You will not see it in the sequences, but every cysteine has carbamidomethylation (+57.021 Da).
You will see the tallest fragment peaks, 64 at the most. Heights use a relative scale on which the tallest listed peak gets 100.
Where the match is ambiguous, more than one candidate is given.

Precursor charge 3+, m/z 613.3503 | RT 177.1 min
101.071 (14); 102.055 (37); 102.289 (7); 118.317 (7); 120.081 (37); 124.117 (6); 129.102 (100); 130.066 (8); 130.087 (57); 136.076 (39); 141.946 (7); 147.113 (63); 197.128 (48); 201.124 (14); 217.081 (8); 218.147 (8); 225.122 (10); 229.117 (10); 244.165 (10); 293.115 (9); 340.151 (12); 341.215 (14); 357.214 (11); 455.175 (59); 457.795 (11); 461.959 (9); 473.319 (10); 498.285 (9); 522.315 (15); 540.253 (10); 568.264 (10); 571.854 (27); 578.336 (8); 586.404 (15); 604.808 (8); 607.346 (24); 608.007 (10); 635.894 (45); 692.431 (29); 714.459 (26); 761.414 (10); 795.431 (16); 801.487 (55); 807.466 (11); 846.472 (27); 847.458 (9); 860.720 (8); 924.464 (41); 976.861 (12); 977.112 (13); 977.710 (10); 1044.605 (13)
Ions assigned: 147.113 y1 +K | 218.147 y2 +A | 473.319 y4 +RV | 586.404 y5 +L | 714.459 y6 +Q | 801.487 y7 +S | 457.795 y8²⁺ +L | 522.315 y9²⁺ +E | 571.854 y10²⁺ +V | 635.894 y11²⁺ +K | 692.431 y12²⁺ +L | 807.466 y14²⁺ +DD | 225.122 b2 +(-17.03)-QL | 340.151 b3 +D | 455.175 b4 +D | 568.264 b5 +L | 795.431 b7 +KV | 924.464 b8 +E | 761.414 b13²⁺ | 846.472 b15²⁺ +VA | 129.102 y1-H2O | 130.087 y1-NH3 | 201.124 y2-NH3 | 197.128 a2 | 607.346 parent-H2O³⁺ | 229.117 int. LD | 357.214 int. DLK | 101.071 immonium Q | 102.055 immonium E
Proposed sequence: (-17.03)-QLDDLKVELSQLRVAK, near certain
Mods: cyclisation to pyroglutamate on the N-terminus
Error: -1.0 ppm
Intensity explained: 75%
From protein: Large ribosomal subunit protein uL29 (RPL35, P42766)
Protein positions: 20-35
Observed mass: 1837.029 Da
Order not fixed by the main ion series: Q1-L2

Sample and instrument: Species of origin: Homo sapiens. Experimental condition: method: Q Exactive, LC-MS/MS. Cleavage enzyme: trypsin. Spectra were acquired by HCD fragmentation.